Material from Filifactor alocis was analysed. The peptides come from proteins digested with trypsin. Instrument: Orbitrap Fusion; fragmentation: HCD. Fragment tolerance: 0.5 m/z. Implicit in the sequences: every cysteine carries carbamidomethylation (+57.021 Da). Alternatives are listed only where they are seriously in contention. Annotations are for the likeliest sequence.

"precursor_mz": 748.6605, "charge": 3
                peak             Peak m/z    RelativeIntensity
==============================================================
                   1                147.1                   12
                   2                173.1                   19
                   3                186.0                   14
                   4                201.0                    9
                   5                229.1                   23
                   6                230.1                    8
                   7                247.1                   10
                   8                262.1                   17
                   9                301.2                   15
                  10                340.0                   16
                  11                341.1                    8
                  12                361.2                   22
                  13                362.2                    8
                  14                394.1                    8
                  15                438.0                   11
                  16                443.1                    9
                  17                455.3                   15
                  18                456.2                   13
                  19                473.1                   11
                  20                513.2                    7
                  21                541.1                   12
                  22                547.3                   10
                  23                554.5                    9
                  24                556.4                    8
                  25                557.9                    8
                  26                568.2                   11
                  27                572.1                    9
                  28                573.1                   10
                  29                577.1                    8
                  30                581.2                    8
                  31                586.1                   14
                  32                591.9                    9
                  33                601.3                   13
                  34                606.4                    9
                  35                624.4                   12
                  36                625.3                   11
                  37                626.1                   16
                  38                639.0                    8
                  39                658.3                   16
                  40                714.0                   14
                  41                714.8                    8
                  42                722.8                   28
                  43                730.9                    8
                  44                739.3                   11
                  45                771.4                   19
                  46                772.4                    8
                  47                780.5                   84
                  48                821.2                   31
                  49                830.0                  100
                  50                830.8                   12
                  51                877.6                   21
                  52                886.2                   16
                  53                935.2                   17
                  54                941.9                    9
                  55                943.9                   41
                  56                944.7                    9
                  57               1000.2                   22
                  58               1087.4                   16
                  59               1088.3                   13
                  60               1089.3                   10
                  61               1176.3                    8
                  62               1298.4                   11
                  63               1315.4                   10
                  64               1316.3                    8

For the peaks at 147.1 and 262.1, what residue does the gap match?
With a residue mass of 115.0, aspartate (D) matches the gap of 115.0.

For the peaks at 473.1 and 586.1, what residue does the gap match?
Gap of 113.0 observed, consistent with residue mass 113.1 for leucine or isoleucine (L/I).

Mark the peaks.
y1	147.1
y2	262.1
y3	361.2
y5	547.3
y7	771.4
y10	1087.4
y11(2+)	601.3
y12	1315.4
y12(2+)	658.3
y13(2+)	722.8
y14(2+)	780.5
y15(2+)	830.0
y16(2+)	886.2
y17(2+)	943.9
b2	173.1
b5	473.1
b6	586.1
b4-H2O	340.0
b6-H2O	568.2
b10-H2O(2+)	513.2
y8(2+) or y4-NH3	443.1
y7 iso1	772.4
y10 iso1	1088.3
y12 iso1	1316.3

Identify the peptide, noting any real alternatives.
GDGQDIVDENNSDNSHSVVDK (prob. 0.99)

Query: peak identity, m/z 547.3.
m/z 547.3: y5, the last 5 residues (SVVDK), charge 1+.